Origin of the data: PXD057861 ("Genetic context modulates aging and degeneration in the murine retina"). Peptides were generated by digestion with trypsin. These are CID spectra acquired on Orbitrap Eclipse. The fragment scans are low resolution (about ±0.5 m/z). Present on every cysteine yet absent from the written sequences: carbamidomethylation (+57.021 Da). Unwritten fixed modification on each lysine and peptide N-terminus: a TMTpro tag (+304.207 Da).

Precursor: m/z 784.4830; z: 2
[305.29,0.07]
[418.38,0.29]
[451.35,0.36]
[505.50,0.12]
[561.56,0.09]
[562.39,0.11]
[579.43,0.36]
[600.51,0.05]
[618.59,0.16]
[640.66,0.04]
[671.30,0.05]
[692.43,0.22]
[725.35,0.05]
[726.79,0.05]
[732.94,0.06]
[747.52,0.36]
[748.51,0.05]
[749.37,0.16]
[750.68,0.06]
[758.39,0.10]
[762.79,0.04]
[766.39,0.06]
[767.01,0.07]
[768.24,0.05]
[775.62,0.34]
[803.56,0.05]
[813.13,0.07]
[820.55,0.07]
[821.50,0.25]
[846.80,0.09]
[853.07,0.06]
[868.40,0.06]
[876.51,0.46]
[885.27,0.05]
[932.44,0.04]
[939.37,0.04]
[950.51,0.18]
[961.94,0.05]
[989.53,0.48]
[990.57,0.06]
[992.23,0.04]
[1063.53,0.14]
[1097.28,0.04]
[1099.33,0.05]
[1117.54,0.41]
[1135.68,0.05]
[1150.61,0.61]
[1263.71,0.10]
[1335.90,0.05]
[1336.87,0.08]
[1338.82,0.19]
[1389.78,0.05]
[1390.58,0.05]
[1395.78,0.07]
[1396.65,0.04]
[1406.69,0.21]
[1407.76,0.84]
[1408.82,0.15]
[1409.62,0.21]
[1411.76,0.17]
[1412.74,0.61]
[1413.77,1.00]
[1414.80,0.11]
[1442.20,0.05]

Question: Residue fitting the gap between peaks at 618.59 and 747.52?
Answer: That is a gap of 128.93, so it matches glutamate (E) (residue mass 129.04).

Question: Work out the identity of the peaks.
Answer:
- 451.35: y1
- 579.43: y2
- 692.43: y3
- 821.50: y4
- 950.51: y5
- 1063.53: y6
- 1150.61: y7
- 418.38: b1
- 505.50: b2
- 618.59: b3
- 747.52: b4
- 876.51: b5
- 989.53: b6
- 1117.54: b7
- 561.56: y2-H2O
- 562.39: y2-NH3
- 803.56: y4-H2O
- 932.44: y5-H2O
- 600.51: b3-H2O
- 775.62: prec-H2O++
- 748.51: b4 13C
- 990.57: b6 13C

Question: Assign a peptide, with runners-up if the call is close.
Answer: LSLEEIQK - 99%

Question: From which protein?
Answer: Stathmin (Stmn1, P54227), residues 45 to 52 (not unique: other genes encoding it, 1).